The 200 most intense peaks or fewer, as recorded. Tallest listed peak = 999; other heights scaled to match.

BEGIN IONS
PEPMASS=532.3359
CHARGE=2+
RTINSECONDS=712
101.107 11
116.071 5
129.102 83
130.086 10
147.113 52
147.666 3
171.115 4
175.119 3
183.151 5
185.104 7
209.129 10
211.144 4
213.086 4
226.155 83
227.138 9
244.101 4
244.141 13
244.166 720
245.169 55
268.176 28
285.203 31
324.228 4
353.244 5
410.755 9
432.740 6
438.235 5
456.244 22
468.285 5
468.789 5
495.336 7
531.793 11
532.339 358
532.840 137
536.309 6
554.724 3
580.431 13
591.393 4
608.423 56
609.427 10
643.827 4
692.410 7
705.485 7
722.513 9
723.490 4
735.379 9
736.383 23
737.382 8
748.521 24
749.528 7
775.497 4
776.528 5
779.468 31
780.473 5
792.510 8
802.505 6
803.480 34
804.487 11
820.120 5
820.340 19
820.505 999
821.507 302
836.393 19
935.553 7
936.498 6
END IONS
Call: KRPLLPDPK (firm)
Chemical formula: C49H86N14O12
Share of listed intensity explained: 93%
Source protein: Small ribosomal subunit protein uS7 (rpsG, F0REY9)
Taxon: Cellulophaga lytica
Measured neutral mass: 1062.657 Da
Order not fixed by the main ion series: P3-L4
Fragment annotation:
820.505 → b7
244.166 → y2
532.339 → p++
821.507 → b7 M+1
532.840 → p++ M+1
226.155 → y2-H2O
129.102 → y1-H2O
608.423 → b5
245.169 → y2 M+1
147.113 → y1
803.480 → b7-NH3
779.468 → y7
285.203 → b2
268.176 → b2-NH3
456.244 → y4
580.431 → a5
804.487 → b7-NH3 M+1
101.107 → a1
609.427 → b5 M+1
130.086 → y1-NH3
410.755 → b7++
227.138 → y2-NH3
792.510 → a7
705.485 → b6
495.336 → b4
536.309 → int(PLLPD)
780.473 → y7 M+1
353.244 → b6++
438.235 → y4-H2O
468.285 → y8++
468.789 → y8++ M+1
183.151 → int(PL-CO)
213.086 → int(PD)
324.228 → int(PLL)
591.393 → b5-NH3
211.144 → int(PL)

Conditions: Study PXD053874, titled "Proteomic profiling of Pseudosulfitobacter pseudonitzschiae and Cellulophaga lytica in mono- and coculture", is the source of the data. Organisms in this study: Cellulophaga lytica and Pseudosulfitobacter pseudonitzschiae. Recorded for this sample: material: cells from agar colonies; medium: RMAR agar (1.2% agar). The digest was prepared with trypsin. Spectra were recorded on Orbitrap Exploris 480 using HCD fragmentation.